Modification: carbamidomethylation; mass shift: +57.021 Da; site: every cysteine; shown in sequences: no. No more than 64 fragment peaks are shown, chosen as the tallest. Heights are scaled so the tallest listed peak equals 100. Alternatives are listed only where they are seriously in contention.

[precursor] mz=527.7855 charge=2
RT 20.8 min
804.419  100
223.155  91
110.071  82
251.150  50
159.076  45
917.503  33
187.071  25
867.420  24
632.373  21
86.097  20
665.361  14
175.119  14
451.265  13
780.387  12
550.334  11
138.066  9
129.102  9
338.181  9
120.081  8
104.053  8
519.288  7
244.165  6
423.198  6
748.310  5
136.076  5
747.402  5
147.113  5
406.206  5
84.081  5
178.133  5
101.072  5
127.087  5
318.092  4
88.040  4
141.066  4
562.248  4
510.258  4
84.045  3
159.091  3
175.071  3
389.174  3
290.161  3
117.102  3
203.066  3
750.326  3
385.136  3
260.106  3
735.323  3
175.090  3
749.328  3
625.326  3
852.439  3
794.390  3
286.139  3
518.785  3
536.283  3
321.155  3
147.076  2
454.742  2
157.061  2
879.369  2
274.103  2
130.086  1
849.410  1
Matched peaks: y1+ = 175.119, y4+ = 406.206, y5+ = 519.288, y6+ = 632.373, y7+ = 747.402, y8+ = 804.419, y9+ = 917.503, b2+ = 251.150, b4+ = 423.198, b5+ = 536.283, y4-NH3+ = 389.174, b3-H2O+ = 290.161, a2+ = 223.155, prec-H2O++ = 518.785, IGD internal = 286.139, Imm-L/I = 86.097, Imm-D = 88.040, Imm-H = 110.071
First choice: HIGDLISGSR
Conf.: almost certain, 99%
PTMs: none; Precursor mass error: -0.2 ppm; Precursor neutral mass: 1053.556 Da; Order not shown by the fragments: S7-S9

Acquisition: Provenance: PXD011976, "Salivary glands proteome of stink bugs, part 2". Source species: Nezara viridula. Salivary glands from four mature females dissected, crushed and sonicated in extraction buffer; reduced, alkylated, cleaned up with a 2D Clean-Up Kit, digested in solution with trypsin; LC-MS/MS on Q Exactive Plus, positive ion mode. Sample conditions: material: salivary glands; sex and stage: mature female; extract: soluble protein extract, trypsin digest. The protease here was trypsin. The experiment used Q Exactive Plus as its mass spectrometer.